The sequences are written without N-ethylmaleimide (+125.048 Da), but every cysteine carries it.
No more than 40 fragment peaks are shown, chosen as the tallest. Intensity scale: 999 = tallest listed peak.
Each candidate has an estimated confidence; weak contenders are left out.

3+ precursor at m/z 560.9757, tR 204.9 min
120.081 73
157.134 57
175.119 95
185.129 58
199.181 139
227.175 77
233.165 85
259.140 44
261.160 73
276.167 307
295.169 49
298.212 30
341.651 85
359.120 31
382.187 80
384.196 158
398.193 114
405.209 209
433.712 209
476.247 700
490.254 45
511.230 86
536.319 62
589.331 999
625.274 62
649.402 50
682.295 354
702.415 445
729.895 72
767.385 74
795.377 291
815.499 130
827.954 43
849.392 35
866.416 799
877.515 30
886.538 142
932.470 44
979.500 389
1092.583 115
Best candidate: (+26.02)-FAHENGIALIIAETR [75%]; else something unlisted [25%]
Measured neutral mass: 1679.905 Da
Fragment assignments:
y5: 589.331
b8: 866.416
y4: 476.247
y6: 702.415
b9: 979.500
b6: 682.295
y2: 276.167
b7: 795.377
y3: 405.209
b8(2+): 433.712
y8: 886.538
int LI-CO: 199.181
y7: 815.499
b10: 1092.583
b7(2+): 398.193
y1: 175.119
b4: 511.230
b6(2+): 341.651
b3: 382.187
int LI: 227.175
a7: 767.385
immonium F: 120.081
b5: 625.274
int IA: 185.129
int IA-CO: 157.134
y5(2+): 295.169
b9(2+): 490.254
y2-NH3: 259.140
b8-NH3: 849.392
int IAL: 298.212

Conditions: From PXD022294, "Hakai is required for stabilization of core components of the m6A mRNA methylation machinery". Sample species: Drosophila melanogaster. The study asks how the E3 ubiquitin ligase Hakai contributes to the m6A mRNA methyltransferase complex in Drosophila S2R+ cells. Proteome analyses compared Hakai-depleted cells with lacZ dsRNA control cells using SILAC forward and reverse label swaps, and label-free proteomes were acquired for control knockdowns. The enzyme used for digestion was trypsin. MS/MS on Q Exactive Plus, fragmentation by HCD.